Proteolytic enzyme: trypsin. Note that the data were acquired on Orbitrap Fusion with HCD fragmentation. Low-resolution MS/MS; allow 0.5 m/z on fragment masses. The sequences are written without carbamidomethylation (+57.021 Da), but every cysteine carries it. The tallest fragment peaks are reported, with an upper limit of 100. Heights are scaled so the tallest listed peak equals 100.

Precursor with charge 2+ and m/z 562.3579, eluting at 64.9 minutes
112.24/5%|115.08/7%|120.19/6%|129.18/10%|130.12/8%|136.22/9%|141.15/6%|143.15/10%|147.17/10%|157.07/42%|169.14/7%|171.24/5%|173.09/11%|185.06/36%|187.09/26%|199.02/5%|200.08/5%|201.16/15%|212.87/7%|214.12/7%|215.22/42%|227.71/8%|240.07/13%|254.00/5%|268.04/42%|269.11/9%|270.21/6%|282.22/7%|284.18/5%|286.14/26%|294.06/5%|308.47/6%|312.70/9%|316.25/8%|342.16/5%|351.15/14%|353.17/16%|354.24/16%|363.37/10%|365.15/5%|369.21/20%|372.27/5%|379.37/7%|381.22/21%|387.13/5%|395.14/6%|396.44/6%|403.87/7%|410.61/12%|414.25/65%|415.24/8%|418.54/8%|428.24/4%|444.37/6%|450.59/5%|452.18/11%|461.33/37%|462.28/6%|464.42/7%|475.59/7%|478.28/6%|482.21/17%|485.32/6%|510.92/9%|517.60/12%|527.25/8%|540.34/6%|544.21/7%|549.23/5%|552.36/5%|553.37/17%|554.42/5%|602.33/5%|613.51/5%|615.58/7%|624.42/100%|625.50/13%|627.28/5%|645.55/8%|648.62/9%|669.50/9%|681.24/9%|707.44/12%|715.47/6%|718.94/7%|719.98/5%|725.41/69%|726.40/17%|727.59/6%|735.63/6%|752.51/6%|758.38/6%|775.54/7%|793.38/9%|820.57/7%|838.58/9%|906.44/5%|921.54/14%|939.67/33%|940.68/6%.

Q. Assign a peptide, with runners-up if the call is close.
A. ALTLTPLPAVK
Estimated probability: 99%

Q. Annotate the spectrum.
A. {"y1-H2O": 129.18, "y1": 147.17, "a2": 157.07, "b2": 185.06, "b3": 286.14, "y6^2": 312.70, "y7^2": 363.37, "b4-H2O": 381.22, "y4": 414.25, "y4 M+1": 415.24, "b5-H2O": 482.21, "parent-H2O^2": 553.37, "y6": 624.42, "y6 M+1": 625.50, "y7-H2O": 707.44, "y7": 725.41, "y7 M+1": 726.40, "y8-H2O": 820.57, "y8": 838.58, "y9-H2O": 921.54, "y9": 939.67, "y9 M+1": 940.68}

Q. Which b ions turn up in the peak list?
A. b2 and b3.

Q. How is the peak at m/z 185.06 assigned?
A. For m/z 185.06, the assignment is b2: the first 2 residues (AL), charge 1+.

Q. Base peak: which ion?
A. The peak at m/z 624.42 is y6: the last 6 residues (PLPAVK), charge 1+.

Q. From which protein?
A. Uracil-DNA glycosylase (ung, B7KUA9), residues 57 to 67.